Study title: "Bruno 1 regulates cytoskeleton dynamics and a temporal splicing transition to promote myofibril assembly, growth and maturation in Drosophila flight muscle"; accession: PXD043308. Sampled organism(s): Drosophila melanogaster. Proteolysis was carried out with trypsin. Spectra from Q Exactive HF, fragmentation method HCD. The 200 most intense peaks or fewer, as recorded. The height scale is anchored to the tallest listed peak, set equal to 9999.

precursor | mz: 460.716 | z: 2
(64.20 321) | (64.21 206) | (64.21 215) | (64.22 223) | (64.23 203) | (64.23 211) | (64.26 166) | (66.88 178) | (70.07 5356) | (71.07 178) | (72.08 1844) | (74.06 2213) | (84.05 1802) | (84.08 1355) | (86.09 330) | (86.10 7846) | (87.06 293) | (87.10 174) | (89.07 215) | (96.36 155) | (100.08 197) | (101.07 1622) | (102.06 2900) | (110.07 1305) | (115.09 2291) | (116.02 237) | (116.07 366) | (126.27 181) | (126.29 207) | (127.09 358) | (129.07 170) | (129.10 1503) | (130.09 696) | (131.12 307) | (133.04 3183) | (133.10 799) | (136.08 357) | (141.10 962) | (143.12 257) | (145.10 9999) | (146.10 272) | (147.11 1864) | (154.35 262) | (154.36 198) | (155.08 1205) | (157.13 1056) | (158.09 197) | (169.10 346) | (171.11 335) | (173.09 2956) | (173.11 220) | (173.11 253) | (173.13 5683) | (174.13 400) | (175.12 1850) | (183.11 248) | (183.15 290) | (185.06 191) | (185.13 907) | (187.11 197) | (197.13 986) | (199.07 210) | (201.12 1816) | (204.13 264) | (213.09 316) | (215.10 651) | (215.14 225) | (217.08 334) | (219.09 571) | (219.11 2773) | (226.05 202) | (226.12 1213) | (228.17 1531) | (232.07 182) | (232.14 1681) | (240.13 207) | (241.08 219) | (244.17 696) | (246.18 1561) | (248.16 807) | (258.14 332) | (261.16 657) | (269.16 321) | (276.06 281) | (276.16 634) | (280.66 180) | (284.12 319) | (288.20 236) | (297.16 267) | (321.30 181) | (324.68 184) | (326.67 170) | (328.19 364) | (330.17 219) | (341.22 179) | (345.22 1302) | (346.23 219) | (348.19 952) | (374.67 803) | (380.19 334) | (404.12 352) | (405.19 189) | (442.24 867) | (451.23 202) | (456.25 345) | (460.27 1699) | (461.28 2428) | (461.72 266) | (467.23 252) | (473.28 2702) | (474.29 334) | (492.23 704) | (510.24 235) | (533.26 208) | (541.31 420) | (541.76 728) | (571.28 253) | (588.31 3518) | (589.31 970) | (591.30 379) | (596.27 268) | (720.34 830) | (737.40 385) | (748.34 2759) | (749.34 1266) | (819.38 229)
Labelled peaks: y1 +R (175.12), y2 +G (232.14), y3 +L (345.22), y4 +Q (473.28), y5 +D (588.31), y6 +C(cam) (748.34), y6++ (374.67), y7 +A (819.38), b2 +TA (173.09), y1-NH3 (158.09), y4-NH3 (456.25), y5-NH3 (571.28), b2-H2O (155.08), a1 (74.06), a2 (145.10), int(C(cam)DQ) (404.12), imm. Q-NH3 (84.05), imm. L/I (86.10), imm. Q (101.07), imm. C(cam) (133.04), imm. L/I M+1 (87.10), a2 M+1 (146.10), y3 M+1 (346.23), y4 M+1 (474.29), y6 M+1 (749.34)
Suggested sequence: TAC(cam)DQLGR, 99%
Mods: carbamidomethylation on C3
Theoretical neutral mass: 919.4182 Da
Matched intensity: 42%
Cleavages seen: 7 of 7
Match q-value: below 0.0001
Measured neutral mass: 919.417 Da
Order not fixed by the main ion series: none